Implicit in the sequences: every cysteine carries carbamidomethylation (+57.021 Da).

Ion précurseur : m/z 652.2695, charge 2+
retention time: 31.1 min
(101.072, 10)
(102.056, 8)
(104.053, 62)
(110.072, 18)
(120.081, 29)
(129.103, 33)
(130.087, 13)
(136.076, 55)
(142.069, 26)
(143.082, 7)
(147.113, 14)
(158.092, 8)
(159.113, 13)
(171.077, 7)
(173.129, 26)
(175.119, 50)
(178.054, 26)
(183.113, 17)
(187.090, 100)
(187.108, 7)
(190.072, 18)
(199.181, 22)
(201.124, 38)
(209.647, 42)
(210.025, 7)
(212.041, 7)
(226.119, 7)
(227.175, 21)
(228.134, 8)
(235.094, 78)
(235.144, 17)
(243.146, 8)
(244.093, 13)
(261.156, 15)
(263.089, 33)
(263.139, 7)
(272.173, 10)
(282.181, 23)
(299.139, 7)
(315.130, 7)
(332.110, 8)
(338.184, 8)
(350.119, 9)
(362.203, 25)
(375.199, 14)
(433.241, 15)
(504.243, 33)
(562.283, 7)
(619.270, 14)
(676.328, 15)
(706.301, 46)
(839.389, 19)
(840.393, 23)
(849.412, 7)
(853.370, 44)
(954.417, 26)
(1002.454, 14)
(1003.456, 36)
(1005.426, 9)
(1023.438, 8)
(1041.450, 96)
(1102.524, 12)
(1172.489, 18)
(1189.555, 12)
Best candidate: MMSTFSDEAER (99%)
PTMs: none | Precursor mass error: +1.8 ppm | Bond coverage: 9 of 10 | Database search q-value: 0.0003 | Neutral mass: 1302.524 Da
Fragment annotation:
ion	m/z
imm. E	102.056
imm. M	104.053
imm. F	120.081
y1-NH3	158.092
y1	175.119
a2	235.094
b2	263.089
b3-H2O	332.110
b3	350.119
y3	375.199
y4	504.243
y5	619.270
y6	706.301
y7	853.370
y8	954.417
y9-H2O	1023.438
y9	1041.450
y10	1172.489
Probable second peptide in the scan: ISVYYNEATGGK, 2+, precursor 651.32. Ions: y1 147.113, b2 201.124, y3 261.156, y4 362.203, y5 433.241, y6 562.283, y7 676.328, y8 839.389, y9 1002.454

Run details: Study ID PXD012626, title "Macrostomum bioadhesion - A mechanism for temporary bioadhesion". Species of origin: Macrostomum lignano. The proteins were cleaved with trypsin. The instrument in this experiment was Q Exactive; ions were fragmented by HCD.